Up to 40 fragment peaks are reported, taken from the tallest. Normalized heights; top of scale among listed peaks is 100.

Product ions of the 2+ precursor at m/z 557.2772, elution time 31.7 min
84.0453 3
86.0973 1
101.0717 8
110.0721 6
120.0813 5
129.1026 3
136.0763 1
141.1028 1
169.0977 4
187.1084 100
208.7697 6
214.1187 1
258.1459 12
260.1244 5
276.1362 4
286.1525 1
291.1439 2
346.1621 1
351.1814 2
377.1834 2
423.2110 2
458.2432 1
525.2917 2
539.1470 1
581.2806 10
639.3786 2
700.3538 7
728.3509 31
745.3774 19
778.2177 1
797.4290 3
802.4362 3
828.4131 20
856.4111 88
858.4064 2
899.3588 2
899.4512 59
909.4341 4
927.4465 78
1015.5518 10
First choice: REHSAFQAPA 99%
Share of listed intensity explained: 86%; Backbone bonds with an ion: 6 of 9; Protein match: Translocating chain-associated membrane protein 1 (TRAM1, Q15629); Protein positions: 324-333; Precursor neutral mass: 1112.540 Da; Order not shown by the fragments: R1-E2, S4-A5, P9-A10
Assignments:
84.0453 3 imm. E-H2O
86.0973 1 ?
101.0717 8 imm. Q
110.0721 6 imm. H
120.0813 5 imm. F
129.1026 3 ?
136.0763 1 ?
141.1028 1 ?
169.0977 4 y2-H2O
187.1084 100 y2
208.7697 6 ?
214.1187 1 ?
258.1459 12 y3
260.1244 5 ?
276.1362 4 FQ internal
286.1525 1 b2
291.1439 2 b5^2
346.1621 1 ?
351.1814 2 ?
377.1834 2 ?
423.2110 2 b3
458.2432 1 ?
525.2917 2 ?
539.1470 1 ?
581.2806 10 b5
639.3786 2 ?
700.3538 7 a6
728.3509 31 b6
745.3774 19 ?
778.2177 1 ?
797.4290 3 ?
802.4362 3 ?
828.4131 20 a7
856.4111 88 b7
858.4064 2 ?
899.3588 2 ?
899.4512 59 a8
909.4341 4 b8-H2O
927.4465 78 b8
1015.5518 10 ?

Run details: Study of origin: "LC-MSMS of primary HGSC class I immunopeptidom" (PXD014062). The origin of the sample is Homo sapiens. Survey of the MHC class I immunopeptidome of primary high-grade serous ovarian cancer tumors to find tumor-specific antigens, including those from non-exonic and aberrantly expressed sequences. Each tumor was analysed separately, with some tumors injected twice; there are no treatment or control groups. Experimental condition: material: ovarian tumor tissue; clinical group: high-grade serous ovarian carcinoma; extract: MHC class I immunoprecipitated peptides (W6/32). The spectra come from peptides that were not subjected to protease digestion. The peptides were measured on Q Exactive HF.